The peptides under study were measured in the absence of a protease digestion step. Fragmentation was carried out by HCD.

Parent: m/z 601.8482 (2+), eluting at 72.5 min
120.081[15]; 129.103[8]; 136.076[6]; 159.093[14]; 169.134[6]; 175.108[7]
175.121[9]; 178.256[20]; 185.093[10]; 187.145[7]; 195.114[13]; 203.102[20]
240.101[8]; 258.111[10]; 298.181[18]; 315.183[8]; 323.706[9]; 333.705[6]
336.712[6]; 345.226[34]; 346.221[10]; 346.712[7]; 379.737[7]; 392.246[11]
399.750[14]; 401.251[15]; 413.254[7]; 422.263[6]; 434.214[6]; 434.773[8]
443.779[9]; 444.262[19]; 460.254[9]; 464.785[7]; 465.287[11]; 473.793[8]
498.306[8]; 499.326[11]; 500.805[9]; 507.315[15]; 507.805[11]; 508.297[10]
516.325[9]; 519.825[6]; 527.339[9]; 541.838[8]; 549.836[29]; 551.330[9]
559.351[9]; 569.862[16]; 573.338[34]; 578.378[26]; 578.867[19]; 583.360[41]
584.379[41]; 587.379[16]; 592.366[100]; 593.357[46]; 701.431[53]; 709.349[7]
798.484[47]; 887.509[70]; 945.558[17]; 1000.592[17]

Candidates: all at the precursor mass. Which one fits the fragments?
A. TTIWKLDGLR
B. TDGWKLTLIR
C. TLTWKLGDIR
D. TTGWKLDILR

Option A: TTIWKLDGLR. Matched b and y ions per candidate: 11 for A, 2 for B, 7 for C and 5 for D.

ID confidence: very high
Annotation:
- W immonium, 159.093
- a2, 175.108
- y1, 175.121
- b2-H2O, 185.093
- b2, 203.102
- b3-H2O, 298.181
- y3, 345.226
- y7^2, 444.262
- y4, 460.254
- y8^2, 500.805
- y9^2, 551.330
- y5, 573.338
- y6, 701.431
- y7, 887.509
- y8, 1000.592